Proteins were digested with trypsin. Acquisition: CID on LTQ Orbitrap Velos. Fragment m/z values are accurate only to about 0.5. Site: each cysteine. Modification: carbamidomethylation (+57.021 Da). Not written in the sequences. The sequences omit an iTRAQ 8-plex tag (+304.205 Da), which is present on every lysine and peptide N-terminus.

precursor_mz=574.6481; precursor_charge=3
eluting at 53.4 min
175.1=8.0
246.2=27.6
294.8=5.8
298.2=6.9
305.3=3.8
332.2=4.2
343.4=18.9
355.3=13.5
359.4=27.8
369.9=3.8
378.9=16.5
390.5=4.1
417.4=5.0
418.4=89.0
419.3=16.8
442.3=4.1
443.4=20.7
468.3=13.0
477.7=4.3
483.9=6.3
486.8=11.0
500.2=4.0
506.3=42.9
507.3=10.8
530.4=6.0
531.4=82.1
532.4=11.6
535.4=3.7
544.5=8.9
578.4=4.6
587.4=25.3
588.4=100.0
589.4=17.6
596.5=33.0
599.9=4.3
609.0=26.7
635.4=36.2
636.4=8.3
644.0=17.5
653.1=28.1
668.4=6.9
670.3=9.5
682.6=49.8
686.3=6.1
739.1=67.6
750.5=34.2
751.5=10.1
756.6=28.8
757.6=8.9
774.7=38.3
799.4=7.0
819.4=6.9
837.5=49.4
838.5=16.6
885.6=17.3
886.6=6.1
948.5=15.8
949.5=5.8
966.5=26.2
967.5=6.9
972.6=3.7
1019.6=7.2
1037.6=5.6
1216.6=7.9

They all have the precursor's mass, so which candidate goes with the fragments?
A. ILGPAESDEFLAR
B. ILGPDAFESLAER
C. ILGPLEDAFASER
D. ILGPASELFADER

Result: A, ILGPAESDEFLAR. Count the b and y ions that match: 19 for A, 7 for B, 9 for C and 13 for D.

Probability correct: 0.99
Fragment annotation: 175.1: y1, 246.2: y2, 359.4: y3, 506.3: y4, 635.4: y5, 750.5: y6, 837.5: y7, 966.5: y8, 483.9: y8^2+, 1037.6: y9, 596.5: y11^2+, 653.1: y12^2+, 418.4: b1, 531.4: b2, 588.4: b3, 343.4: b4^2+, 756.6: b5, 378.9: b5^2+, 885.6: b6, 443.4: b6^2+, 972.6: b7, 486.8: b7^2+, 544.5: b8^2+, 1216.6: b9, 609.0: b9^2+, 682.6: b10^2+, 739.1: b11^2+, 774.7: b12^2+, 819.4: y7-H2O, 948.5: y8-H2O, 1019.6: y9-H2O, 587.4: y11-H2O^2+, 644.0: y12-H2O^2+, 477.7: b7-H2O^2+, 535.4: b8-H2O^2+, 599.9: b9-H2O^2+, 390.5: a1, 507.3: y4 13C, 532.4: b2 13C, 589.4: b3 13C, 636.4: y5 13C, 751.5: y6 13C, 757.6: b5 13C, 838.5: y7 13C, 886.6: b6 13C, 967.5: y8 13C